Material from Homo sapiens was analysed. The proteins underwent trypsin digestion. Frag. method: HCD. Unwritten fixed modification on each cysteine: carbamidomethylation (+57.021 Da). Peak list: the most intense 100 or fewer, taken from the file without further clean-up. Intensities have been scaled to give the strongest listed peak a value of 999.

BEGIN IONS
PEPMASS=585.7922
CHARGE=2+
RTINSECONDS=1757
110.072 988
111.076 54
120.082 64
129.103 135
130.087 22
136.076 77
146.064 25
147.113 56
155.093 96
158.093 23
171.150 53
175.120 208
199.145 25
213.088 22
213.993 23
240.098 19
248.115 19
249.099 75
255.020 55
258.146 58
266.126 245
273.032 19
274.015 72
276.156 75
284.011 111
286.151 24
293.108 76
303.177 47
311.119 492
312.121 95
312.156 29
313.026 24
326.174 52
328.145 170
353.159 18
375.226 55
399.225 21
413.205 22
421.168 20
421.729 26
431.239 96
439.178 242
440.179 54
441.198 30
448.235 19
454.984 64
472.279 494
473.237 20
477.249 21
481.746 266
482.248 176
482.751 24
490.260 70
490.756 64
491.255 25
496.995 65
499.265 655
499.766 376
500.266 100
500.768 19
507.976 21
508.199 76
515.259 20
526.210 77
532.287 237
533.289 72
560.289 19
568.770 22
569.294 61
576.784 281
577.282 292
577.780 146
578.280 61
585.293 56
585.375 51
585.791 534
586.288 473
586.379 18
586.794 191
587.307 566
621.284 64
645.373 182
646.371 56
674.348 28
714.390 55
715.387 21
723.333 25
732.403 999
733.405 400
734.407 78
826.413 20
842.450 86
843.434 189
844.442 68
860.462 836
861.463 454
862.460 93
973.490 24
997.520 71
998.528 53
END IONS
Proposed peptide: [+42.0106]-MHQSLTQQR
Confidence in the match: confident
Modifications: acetylation on the N-terminus
Elemental formula: C47H79N17O16S
Precursor mass error: +7.4 ppm
Matched intensity: 74%
Organism: Homo sapiens
Neutral mass: 1169.570 Da
Residues whose order the peaks leave open: none
Annotated peaks: 110.072 imm H, 111.076 imm H iso1, 146.064 a1, 158.093 y1-NH3, 175.120 y1, 266.126 internal HQ, 286.151 y2-NH3, 293.108 b2-H2O, 303.177 y2, 311.119 b2, 312.121 b2 iso1, 353.159 internal HQS, 421.168 b3-H2O, 421.729 y7-H2O^2+, 431.239 y3, 439.178 b3, 440.179 b3 iso1, 490.260 y8-H2O^2+, 499.265 y8^2+, 499.766 y8^2+ iso1, 500.266 y8^2+ iso2, 500.768 y8^2+ iso3, 508.199 b4-H2O, 515.259 y4-NH3, 526.210 b4, 532.287 y4, 533.289 y4 iso1, 576.784 p-H2O^2+, 577.282 p-NH3^2+, 577.780 p-NH3^2+ iso1, 578.280 p-NH3^2+ iso2, 585.791 p^2+, 586.288 p^2+ iso1, 586.794 p^2+ iso2, 621.284 b5-H2O, 645.373 y5, 646.371 y5 iso1, 714.390 y6-H2O, 715.387 y6-H2O iso1, 732.403 y6, 733.405 y6 iso1, 734.407 y6 iso2, 842.450 y7-H2O, 843.434 y7-NH3, 844.442 y7-NH3 iso1, 860.462 y7, 861.463 y7 iso1, 862.460 y7 iso2, 997.520 y8, 998.528 y8 iso1